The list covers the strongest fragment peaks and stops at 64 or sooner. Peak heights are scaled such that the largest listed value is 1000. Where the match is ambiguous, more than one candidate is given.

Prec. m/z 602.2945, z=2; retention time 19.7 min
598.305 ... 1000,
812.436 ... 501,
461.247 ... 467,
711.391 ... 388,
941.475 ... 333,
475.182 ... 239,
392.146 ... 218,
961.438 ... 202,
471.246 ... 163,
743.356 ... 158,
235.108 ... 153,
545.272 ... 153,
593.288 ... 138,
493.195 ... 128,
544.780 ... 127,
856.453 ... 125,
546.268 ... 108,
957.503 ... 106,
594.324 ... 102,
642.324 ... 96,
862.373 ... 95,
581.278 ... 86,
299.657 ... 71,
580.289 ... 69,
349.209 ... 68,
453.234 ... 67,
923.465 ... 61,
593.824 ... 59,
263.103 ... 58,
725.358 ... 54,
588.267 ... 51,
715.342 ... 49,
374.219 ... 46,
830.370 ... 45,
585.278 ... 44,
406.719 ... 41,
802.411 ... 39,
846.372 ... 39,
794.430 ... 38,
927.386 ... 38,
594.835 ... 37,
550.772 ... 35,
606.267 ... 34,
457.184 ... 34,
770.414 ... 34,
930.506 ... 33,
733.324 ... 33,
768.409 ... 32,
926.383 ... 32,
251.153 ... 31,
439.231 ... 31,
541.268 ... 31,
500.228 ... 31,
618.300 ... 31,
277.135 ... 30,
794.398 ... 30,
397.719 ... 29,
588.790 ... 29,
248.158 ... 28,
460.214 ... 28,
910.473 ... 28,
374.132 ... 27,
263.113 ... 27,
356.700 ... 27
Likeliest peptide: DFETLHSAQR
Confidence in the match: 99%
Modified residues: none; Chemical formula: C51H78N16O18; Theoretical neutral mass: 1202.5680 Da; Explained intensity: 67%
Assignments:
598.305 ... 1000 y5,
812.436 ... 501 y7,
461.247 ... 467 y4,
711.391 ... 388 y6,
941.475 ... 333 y8,
475.182 ... 239 b4-H2O,
392.146 ... 218 b3,
961.438 ... 202 unassigned,
471.246 ... 163 y8++,
743.356 ... 158 unassigned,
235.108 ... 153 a2,
545.272 ... 153 unassigned,
593.288 ... 138 precursor-H2O++,
493.195 ... 128 b4,
544.780 ... 127 y9++,
856.453 ... 125 unassigned,
546.268 ... 108 unassigned,
957.503 ... 106 unassigned,
594.324 ... 102 unassigned,
642.324 ... 96 unassigned,
862.373 ... 95 unassigned,
581.278 ... 86 y5-NH3,
299.657 ... 71 y5++,
580.289 ... 69 y5-H2O,
349.209 ... 68 unassigned,
453.234 ... 67 unassigned,
923.465 ... 61 y8-H2O,
593.824 ... 59 unassigned,
263.103 ... 58 b2,
725.358 ... 54 unassigned,
588.267 ... 51 b5-H2O,
715.342 ... 49 unassigned,
374.219 ... 46 y3,
830.370 ... 45 b7,
585.278 ... 44 unassigned,
406.719 ... 41 y7++,
802.411 ... 39 unassigned,
846.372 ... 39 unassigned,
794.430 ... 38 y7-H2O,
927.386 ... 38 unassigned,
594.835 ... 37 unassigned,
550.772 ... 35 unassigned,
606.267 ... 34 unassigned,
457.184 ... 34 unassigned,
770.414 ... 34 unassigned,
930.506 ... 33 unassigned,
733.324 ... 33 unassigned,
768.409 ... 32 unassigned,
926.383 ... 32 unassigned,
251.153 ... 31 unassigned,
439.231 ... 31 internal TLHS,
541.268 ... 31 unassigned,
500.228 ... 31 unassigned,
618.300 ... 31 unassigned,
277.135 ... 30 unassigned,
794.398 ... 30 unassigned,
397.719 ... 29 y7-H2O++,
588.790 ... 29 unassigned,
248.158 ... 28 unassigned,
460.214 ... 28 unassigned,
910.473 ... 28 unassigned,
374.132 ... 27 b3-H2O,
263.113 ... 27 unassigned,
356.700 ... 27 unassigned
Apparently also in the isolation window: AADRLDTLTTK (2+), giving y3 at 349.209; b6 at 642.324; b8 at 856.453; b9 at 957.503

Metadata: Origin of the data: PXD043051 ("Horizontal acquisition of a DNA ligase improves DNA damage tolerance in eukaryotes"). In terms of species, the sample is from Adineta vaga. Experimental condition: material: whole animal soluble protein extract. The sample was digested using trypsin. Measurements were performed with timsTOF Pro as the instrument.